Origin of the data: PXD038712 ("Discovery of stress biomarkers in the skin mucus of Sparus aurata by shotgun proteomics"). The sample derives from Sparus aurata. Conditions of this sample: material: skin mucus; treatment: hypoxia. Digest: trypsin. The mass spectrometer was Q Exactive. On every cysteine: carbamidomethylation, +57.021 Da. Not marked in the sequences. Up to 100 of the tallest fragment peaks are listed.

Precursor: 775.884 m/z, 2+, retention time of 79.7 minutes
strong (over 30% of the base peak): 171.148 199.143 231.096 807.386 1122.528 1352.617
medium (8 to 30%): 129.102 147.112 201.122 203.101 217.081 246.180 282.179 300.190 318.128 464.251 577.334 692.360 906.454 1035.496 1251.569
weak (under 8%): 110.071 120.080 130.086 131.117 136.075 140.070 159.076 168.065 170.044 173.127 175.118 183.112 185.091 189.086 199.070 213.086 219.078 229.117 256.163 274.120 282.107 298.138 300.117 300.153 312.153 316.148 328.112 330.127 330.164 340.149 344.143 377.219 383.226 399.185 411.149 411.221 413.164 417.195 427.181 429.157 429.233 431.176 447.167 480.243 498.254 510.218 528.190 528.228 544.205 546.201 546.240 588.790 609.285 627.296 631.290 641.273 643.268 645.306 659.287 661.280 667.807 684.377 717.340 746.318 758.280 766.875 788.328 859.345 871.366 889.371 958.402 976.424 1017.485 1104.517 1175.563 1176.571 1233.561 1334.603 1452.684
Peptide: VVTESEVDDISMVK, probability 99%
Formula: C65H111N15O26S
Calculated mass: 1549.7545 Da
Share of listed intensity explained: 84%
Backbone bonds with an ion: 12 of 13
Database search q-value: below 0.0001
Protein match: L-2-hydroxyglutarate dehydrogenase, mitochondrial (L2HGDH, A0A671X3U8)
Position in protein: 222-235
Protein's organism: Sparus aurata
Precursor neutral mass: 1549.753 Da
Interpreted peaks: y1-H2O 129.102; y1-NH3 130.086; y1 147.112; a2 171.148; int. VT-CO 173.127; int. VT-H2O 183.112; int. ES-CO 189.086; int. ES-H2O 199.070; b2 199.143; int. VT 201.122; int. TE-CO 203.101; int. TE-H2O 213.086; int. ES 217.081; int. SM 219.078; int. EV 229.117; int. TE 231.096; y2 246.180; b3-H2O 282.179; int. SEV-H2O 298.138; int. TES-H2O 300.117; b3 300.190; int. VTE-H2O 312.153; int. SEV 316.148; int. TES 318.128; int. VDD 330.127; int. VTE 330.164; int. EVD 344.143; y3 377.219; b4-H2O 411.221; int. VTES 417.195; b4 429.233; int. SEVD 431.176; int. TESE 447.167; y4 464.251; b5-H2O 498.254; y5 577.334; b6-H2O 627.296; b6 645.306; y12-H2O²⁺ 667.807; y6 692.360; y13-H2O²⁺ 717.340; prec-H2O²⁺ 766.875; y7 807.386; y8 906.454; y9-H2O 1017.485; y9 1035.496; y10-H2O 1104.517; y10 1122.528; y11-H2O 1233.561; y11 1251.569; y12-H2O 1334.603; y12 1352.617